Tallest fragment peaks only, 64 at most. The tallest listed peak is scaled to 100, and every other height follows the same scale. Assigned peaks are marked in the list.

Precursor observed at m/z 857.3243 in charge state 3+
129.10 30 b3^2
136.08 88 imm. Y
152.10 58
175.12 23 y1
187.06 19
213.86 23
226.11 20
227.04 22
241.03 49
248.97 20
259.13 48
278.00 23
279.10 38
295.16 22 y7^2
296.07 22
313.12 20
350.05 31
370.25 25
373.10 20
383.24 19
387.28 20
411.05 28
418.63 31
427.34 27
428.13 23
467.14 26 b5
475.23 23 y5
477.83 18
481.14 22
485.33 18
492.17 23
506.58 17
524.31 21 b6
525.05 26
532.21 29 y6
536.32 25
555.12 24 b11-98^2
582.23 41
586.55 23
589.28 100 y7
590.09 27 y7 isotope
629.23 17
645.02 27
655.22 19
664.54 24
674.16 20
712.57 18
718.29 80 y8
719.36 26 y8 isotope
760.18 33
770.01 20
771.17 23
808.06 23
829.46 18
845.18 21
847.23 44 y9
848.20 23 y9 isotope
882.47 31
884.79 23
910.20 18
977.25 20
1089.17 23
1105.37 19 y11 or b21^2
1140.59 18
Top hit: KAGPLGGS(ph)S(ph)YEEEEEEEGGGGGER
Estimated probability: 0.70
Lower-ranked matches: KAGPLGGS(ph)SY(ph)EEEEEEEGGGGGER (prob. 0.15); KAGPLGGSS(ph)Y(ph)EEEEEEEGGGGGER (prob. 0.10)
The peaks do not settle the modification site.

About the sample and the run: Organism(s): Mus musculus. Experimental condition: material: endothelial cells; extract: phosphopeptide enrichment, TiO2. Mass spectrometer: Orbitrap Fusion Lumos. Expect fragment mass errors of up to 0.5 m/z.